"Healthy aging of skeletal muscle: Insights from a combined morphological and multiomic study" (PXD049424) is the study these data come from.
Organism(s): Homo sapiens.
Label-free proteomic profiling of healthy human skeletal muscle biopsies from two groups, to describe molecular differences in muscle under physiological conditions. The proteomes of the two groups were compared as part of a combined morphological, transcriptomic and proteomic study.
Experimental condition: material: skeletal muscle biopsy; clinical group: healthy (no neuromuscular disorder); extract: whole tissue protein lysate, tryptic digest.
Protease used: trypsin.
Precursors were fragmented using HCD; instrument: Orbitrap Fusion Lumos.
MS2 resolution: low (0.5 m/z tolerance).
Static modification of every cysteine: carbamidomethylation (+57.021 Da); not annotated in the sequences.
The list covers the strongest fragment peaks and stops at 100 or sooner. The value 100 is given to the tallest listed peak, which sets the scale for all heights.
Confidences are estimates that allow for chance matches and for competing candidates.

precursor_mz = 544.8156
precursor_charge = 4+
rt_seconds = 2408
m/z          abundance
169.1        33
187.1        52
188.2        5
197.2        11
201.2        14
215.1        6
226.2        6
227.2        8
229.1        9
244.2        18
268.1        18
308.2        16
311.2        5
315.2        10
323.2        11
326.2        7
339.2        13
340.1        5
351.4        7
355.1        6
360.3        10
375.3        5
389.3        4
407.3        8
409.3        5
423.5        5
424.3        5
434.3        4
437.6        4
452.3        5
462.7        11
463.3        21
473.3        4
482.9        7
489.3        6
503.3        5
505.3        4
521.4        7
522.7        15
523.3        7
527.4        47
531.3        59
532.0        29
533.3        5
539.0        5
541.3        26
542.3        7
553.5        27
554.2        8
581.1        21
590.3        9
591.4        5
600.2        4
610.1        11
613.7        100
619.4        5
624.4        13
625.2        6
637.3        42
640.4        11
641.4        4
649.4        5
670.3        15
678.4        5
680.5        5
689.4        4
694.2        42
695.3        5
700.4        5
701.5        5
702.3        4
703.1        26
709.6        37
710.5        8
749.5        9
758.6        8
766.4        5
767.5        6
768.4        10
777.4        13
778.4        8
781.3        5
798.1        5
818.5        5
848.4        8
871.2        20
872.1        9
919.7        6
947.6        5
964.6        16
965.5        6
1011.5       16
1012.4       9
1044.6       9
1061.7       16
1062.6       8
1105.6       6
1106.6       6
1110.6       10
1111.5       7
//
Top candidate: APVAPPKEPEVPPVKVPEAPK
Conf.: 99%
Modified residues: none | Molecular formula: C102H166N24O28 | Error: +1.4 ppm | Intensity explained: 44% | Bonds covered: 13 of 20 | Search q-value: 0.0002 | Source protein: Isoform 12 of Titin (TTN, Q8WZ42-12) | Species: Homo sapiens | Observed mass: 2175.233 Da | Residues the ladder does not order: A1-P2, P6-K7, P9-V11, P13-V14, P17-E18, P20-K21
Peak annotations: 613.7: y17^3 | 531.3: y10^2 | 637.3: y18^3 | 694.2: y13^2 | 169.1: b2 | 541.3: y5 | 581.1: y11^2 or y16^3 | 871.2: y16^2 | 268.1: b3 | 244.2: y2 | 964.6: y9 | 1061.7: y10 | 670.3: y19^3 | 339.2: b4 | 640.4: y6 | 768.4: y7 | 315.2: y3 | 749.5: y14-18^2 | 227.2: y2-17 | 1062.6: y10 isotope | 758.6: y14^2 | 542.3: y5 isotope | 523.3: y5-18 | 965.5: y9 isotope | 919.7: y17^2 | 226.2: y2-18 | 818.5: b16^2 | 947.6: y9-17 | 641.4: y6 isotope